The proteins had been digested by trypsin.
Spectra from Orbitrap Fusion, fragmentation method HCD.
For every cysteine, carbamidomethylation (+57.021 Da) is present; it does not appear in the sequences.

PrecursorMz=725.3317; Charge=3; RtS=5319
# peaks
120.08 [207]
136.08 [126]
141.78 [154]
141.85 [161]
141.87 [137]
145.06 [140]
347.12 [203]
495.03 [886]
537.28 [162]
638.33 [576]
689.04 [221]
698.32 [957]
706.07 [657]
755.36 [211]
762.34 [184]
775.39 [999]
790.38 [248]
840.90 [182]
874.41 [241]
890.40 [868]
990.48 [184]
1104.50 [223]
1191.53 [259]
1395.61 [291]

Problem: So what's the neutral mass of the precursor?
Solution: Using (m/z − 1.00728) × 3, the mass is 2172.973 Da.

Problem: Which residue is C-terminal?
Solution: Arginine, i.e. R.

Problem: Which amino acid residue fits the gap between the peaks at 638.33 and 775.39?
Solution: A gap of 137.06 fits histidine (H), residue mass 137.06.

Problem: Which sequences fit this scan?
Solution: SGSDFTALGFSDVDHTYAQR (prob. 99%)

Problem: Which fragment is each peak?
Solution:
120.08,Imm-F
136.08,Imm-Y
145.06,b2
347.12,b4
537.28,y4
638.33,y5
698.32,y12²⁺
775.39,y6
790.38,y14²⁺
840.90,y15²⁺
890.40,y7
1104.50,y9
1191.53,y10
1395.61,y12

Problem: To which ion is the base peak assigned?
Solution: The ion at m/z 775.39 is y6, corresponding to the last 6 residues (HTYAQR), charge 1+.

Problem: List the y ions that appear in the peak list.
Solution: y4, y5, y6, y7, y9, y10, y12, y14 and y15.